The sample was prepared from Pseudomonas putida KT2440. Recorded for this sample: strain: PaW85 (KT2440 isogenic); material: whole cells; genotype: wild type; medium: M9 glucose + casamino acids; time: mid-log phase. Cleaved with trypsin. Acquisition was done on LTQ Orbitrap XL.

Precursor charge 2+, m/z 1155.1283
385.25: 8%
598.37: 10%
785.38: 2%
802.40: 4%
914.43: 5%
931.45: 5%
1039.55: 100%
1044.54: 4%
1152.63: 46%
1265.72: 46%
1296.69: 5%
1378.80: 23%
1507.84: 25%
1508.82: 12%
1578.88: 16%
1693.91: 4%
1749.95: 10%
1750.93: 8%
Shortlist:
#1 ALFDLGNAEIILPAASDAAAPLR (0.90)
Modifications: none; Calculated monoisotopic mass: 2308.2427 Da; Precursor error: -0.3 ppm; Share of listed intensity explained: 91%; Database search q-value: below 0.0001; From protein: GNAT family N-acetyltransferase (PP_4942, Q88D85); Location: 86-108; Species: Pseudomonas putida; Measured neutral mass: 2308.242 Da
Ions assigned: 1039.55: y11, 1152.63: y12, 1265.72: y13, 1507.84: y15, 1378.80: y14, 1578.88: y16, 598.37: y6, 1749.95: y18, 385.25: y3, 931.45: b9, 914.43: b9-NH3, 802.40: b8, 1044.54: b10, 785.38: b8-NH3